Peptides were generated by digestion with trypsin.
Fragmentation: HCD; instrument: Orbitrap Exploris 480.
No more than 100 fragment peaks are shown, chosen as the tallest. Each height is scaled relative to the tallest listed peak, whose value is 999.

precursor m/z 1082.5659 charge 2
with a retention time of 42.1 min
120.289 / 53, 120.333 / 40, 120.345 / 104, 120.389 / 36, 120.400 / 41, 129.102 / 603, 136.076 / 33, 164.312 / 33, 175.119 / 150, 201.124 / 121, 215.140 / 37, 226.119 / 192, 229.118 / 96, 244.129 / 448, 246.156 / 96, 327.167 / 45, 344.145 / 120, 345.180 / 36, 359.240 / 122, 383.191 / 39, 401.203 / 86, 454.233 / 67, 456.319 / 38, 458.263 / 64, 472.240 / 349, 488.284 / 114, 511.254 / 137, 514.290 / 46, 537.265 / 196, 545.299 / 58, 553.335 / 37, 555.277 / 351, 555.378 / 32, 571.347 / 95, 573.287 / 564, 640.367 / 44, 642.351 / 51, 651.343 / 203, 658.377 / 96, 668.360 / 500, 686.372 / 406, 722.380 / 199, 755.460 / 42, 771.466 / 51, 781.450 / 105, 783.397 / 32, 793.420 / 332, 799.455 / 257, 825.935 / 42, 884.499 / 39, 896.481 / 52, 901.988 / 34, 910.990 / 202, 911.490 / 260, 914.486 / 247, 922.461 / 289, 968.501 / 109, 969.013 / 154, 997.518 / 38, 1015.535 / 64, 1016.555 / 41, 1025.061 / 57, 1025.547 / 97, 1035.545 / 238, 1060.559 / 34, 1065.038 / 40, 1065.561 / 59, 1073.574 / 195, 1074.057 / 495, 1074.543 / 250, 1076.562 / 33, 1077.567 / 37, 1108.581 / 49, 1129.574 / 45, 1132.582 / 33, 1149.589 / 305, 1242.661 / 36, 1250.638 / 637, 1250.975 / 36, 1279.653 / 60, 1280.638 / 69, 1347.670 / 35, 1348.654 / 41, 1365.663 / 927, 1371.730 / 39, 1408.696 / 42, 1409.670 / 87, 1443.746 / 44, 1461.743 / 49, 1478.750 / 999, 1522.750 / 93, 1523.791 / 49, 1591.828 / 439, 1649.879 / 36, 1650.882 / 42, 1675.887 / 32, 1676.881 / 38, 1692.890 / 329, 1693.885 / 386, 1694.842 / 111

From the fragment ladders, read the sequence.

In neutral form, the 2+ precursor at m/z 1082.5659 has a mass of 2163.117 Da.

Reading from the C-terminal end, the y series starts at water plus a proton (19.018):
y1 175.119: +156.101 = R
y2 246.156: +71.037 = A
y3 359.240: +113.084 = L/I
y4 488.284: +129.044 = E
y5 651.343: +163.059 = Y
y6 722.380: +71.037 = A
y7 793.420: +71.040 = A
y8 922.461: +129.041 = E
y9 1035.545: +113.084 = L/I
y10 1149.589: +114.044 = N
y11 1250.638: +101.049 = T
y12 1365.663: +115.025 = D
y13 1478.750: +113.087 = L/I
y14 1591.828: +113.078 = L/I
y15 1692.890: +101.062 = T
Remaining mass between the last y ion and MH+: 471.23 = a stretch of undetermined residues

With a proton (1.007) as the starting point, the b ladder from the N-terminus reads:
b2 229.118: +228.111 = a gap consistent with D + L/I, or E + V, or M + P
b3 344.145: +115.027 = D
b4 472.240: +128.095 = K
b5 573.287: +101.047 = T
b6 686.372: +113.085 = L/I
b7 799.455: +113.083 = L/I
b8 914.486: +115.031 = D
b9 1015.535: +101.049 = T
b10 1129.574: +114.039 = N
b11 1242.661: +113.087 = L/I

Sequence with mass gaps: [228.111]DKTLLDTNLEAAYELAR. Any L could be I.

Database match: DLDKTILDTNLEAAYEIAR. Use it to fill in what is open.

228.111 Da is DL, whose residues add up to 228.111.
Whole peptide: calculated 2163.106 Da, measured 2163.117.

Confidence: high
What each peak is: y1 +R 175.119; y2 +A 246.156; y3 +I 359.240; y4 +E 488.284; y5 +Y 651.343; y6 +A 722.380; y7 +A 793.420; y8 +E 922.461; y9 +L 1035.545; y10 +N 1149.589; y11 +T 1250.638; y12 +D 1365.663; y13 +L 1478.750; y14 +I 1591.828; y15 +T 1692.890; y16²⁺ +K 910.990; y17²⁺ +D 968.501; b2 +DL 229.118; b3 +D 344.145; b4 +K 472.240; b5 +T 573.287; b6 +I 686.372; b7 +L 799.455; b8 +D 914.486; b9 +T 1015.535; b10 +N 1129.574; b11 +L 1242.661; y16-H2O²⁺ 901.988; b4-H2O 454.233; b5-H2O 555.277; b6-H2O 668.360; b7-H2O 781.450; b9-H2O 997.518; a2 201.124; a6 658.377; precursor-NH3²⁺ 1074.057; int(TI) 215.140; int(DK) 244.129; int(KTIL) 456.319; int(LDKT) 458.263; imm(Y) 136.076; y16²⁺ M+1 911.490; y15 M+1 1693.885